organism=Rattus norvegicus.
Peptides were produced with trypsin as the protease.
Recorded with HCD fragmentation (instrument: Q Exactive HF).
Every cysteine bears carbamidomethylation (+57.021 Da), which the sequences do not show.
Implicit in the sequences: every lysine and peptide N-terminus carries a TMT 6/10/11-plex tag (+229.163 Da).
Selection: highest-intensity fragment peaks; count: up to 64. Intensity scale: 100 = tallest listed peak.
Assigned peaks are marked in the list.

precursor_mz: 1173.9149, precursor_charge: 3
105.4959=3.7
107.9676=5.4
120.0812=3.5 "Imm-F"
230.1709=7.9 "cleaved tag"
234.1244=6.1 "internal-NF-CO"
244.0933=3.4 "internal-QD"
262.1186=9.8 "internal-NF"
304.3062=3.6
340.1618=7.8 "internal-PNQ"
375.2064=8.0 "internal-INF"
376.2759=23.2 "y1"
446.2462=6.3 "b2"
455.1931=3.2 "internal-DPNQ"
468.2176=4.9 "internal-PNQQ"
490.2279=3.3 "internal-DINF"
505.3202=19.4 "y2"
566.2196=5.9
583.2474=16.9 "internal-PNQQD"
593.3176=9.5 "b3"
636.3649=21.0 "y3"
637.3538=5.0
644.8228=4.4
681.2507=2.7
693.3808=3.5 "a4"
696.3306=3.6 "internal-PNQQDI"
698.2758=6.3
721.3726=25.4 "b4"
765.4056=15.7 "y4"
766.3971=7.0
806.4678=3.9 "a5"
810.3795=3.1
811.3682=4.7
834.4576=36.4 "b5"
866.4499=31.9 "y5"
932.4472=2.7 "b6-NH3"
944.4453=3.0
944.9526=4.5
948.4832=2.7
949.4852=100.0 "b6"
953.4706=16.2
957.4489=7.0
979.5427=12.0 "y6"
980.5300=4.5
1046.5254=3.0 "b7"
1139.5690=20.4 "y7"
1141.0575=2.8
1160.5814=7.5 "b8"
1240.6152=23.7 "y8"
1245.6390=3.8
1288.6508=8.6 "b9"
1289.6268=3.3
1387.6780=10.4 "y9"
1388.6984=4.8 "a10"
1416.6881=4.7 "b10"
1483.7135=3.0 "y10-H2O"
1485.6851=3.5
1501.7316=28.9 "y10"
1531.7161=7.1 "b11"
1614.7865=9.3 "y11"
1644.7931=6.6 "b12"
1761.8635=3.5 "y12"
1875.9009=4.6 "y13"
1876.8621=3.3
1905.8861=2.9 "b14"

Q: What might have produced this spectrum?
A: SEFQIDPNQQDINFINFTCLTEMEK
Estimated confidence: almost certain, 99%

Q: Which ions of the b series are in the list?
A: b2, b3, b4, b5, b6, b7, b8, b9, b10, b11, b12 and b14.

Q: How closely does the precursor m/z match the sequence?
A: m/z (calc) = 1173.9107; error = +3.6 ppm.

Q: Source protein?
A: Vacuolar protein sorting 13 homolog A (Vps13a, A0A8I5ZVN0), residues 2160 to 2184 (other genes whose proteins hold it: 2).

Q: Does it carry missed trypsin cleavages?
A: It has none.